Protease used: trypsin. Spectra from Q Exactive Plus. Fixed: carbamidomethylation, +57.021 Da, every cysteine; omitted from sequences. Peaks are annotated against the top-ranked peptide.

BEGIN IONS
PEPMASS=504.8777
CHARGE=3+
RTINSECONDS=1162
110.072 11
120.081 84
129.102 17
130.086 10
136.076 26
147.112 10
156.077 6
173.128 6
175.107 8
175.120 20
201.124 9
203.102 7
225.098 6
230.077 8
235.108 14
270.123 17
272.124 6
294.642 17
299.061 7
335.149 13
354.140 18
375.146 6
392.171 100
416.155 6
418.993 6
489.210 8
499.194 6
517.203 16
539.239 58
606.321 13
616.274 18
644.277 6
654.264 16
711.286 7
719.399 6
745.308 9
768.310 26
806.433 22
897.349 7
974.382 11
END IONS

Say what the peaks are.
175.120 -> y1 +R, 335.149 -> y2 +C, 392.171 -> y3 +G, 539.239 -> y4 +F, 270.123 -> y4²⁺, 654.264 -> y5 +D, 711.286 -> y6 +G, 768.310 -> y7 +G, 897.349 -> y8 +E, 354.140 -> b3 +TN(+0.98)H, 517.203 -> b4 +Y, 616.274 -> b5 +V, 745.308 -> b6 +E, 974.382 -> b9 +GGD, 375.146 -> y3-NH3, 489.210 -> a4, 230.077 -> internal-GGD, 416.155 -> internal-N(+0.98)HY, 110.072 -> H immonium, 120.081 -> F immonium, 136.076 -> Y immonium

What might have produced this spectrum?
TN(+0.98)HYVEGGDFGCR
Probability: 95%

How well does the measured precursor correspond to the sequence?
Since the calculated m/z is 504.8773, the error works out to +0.9 ppm.

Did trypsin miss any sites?
No missed sites.

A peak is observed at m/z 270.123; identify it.
m/z 270.123 = y4²⁺; the last 4 residues (FGCR), charge 2+.

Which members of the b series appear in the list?
b3, b4, b5, b6 and b9.